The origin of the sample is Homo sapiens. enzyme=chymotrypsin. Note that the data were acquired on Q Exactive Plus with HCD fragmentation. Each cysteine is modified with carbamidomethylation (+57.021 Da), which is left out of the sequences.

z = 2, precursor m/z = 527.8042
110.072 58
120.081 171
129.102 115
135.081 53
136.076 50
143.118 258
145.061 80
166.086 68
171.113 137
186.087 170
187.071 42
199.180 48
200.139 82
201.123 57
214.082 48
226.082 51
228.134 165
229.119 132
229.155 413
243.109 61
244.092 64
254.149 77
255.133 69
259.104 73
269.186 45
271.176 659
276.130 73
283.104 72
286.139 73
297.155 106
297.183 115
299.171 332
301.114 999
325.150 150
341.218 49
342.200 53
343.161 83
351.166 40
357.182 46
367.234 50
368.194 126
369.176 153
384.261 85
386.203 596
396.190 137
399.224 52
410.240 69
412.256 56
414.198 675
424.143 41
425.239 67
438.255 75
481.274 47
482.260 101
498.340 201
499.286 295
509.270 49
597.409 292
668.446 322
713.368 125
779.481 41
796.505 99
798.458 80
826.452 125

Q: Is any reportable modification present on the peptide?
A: Nope.

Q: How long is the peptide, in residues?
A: It has 10 residues.

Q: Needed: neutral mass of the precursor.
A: Evaluating 2 × (m/z − 1.00728) gives 1053.594 Da.

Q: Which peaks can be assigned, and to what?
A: [(229.16, "y2"), (498.34, "y4"), (597.41, "y5"), (668.45, "y6"), (796.51, "y7"), (145.06, "b2"), (259.10, "b3"), (713.37, "b7"), (826.45, "b8"), (779.48, "y7-NH3"), (798.46, "a8")]

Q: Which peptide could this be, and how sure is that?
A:
1) SGNQAVRLPL | 99%

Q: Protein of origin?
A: ATP-dependent 6-phosphofructokinase, muscle type (PFKM, P08237), residues 339 to 348.